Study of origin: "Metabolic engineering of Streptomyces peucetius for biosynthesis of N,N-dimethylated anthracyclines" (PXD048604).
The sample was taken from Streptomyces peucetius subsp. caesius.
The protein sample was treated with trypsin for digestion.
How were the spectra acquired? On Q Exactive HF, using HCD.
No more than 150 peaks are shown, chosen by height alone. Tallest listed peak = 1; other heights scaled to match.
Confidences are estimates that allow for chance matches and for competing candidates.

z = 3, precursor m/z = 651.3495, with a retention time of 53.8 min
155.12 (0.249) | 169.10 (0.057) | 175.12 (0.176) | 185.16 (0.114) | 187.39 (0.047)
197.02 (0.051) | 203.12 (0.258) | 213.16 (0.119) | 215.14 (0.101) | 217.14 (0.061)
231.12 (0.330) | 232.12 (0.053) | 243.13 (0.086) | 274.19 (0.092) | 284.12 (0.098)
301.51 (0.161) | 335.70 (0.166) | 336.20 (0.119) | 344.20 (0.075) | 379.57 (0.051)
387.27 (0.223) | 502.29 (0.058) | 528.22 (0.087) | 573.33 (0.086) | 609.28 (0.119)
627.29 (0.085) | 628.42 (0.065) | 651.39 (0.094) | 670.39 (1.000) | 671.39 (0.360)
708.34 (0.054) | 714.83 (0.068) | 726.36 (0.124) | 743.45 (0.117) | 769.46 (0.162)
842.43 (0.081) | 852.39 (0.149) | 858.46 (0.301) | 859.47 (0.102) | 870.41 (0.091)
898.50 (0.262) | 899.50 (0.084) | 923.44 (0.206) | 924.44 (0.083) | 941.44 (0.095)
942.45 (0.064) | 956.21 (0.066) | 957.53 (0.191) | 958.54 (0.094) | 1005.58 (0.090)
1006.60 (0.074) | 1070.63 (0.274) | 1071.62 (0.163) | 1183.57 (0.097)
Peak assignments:
- y1 +R, 175.12
- y2 +V, 274.19
- y3 +L, 387.27
- y4 +D, 502.29
- y5 +A, 573.33
- y6 +P, 670.39
- y6^2+, 335.70
- y7 +V, 769.46
- y8 +E, 898.50
- b5, 528.22
- b6 +V, 627.29
- b7 +V, 726.36
- b9 +GS, 870.41
- b10 +A, 941.44
- b12 +LE, 1183.57
- b6-H2O, 609.28
- b7-H2O, 708.34
- b9-H2O, 852.39
- b10-H2O, 923.44
- PA internal, 169.10
- LV-CO internal, 185.16
- LV internal, 213.16
- LE-CO internal, 215.14
- LE internal, 243.13
- PAD internal, 284.12
- y6^2+ iso1, 336.20
- y6 iso1, 671.39
- y8 iso1, 899.50
- b10-H2O iso1, 924.44
- b10 iso1, 942.45
Candidate peptides:
1. MTHASVVGSALEVPADLVR (confident, 99%)
PTMs: none | Elemental formula: C84H142N24O27S | Calculated mass: 1951.0197 Da | Precursor mass error: +3.6 ppm | Intensity explained: 60% | From protein: Cystathionine gamma-synthase (OGH68_23175, A0ABY6ID04) | Protein positions: 346-364 | Protein's organism: Streptomyces peucetius | Order not fixed by the main ion series: M1-S5, G8-S9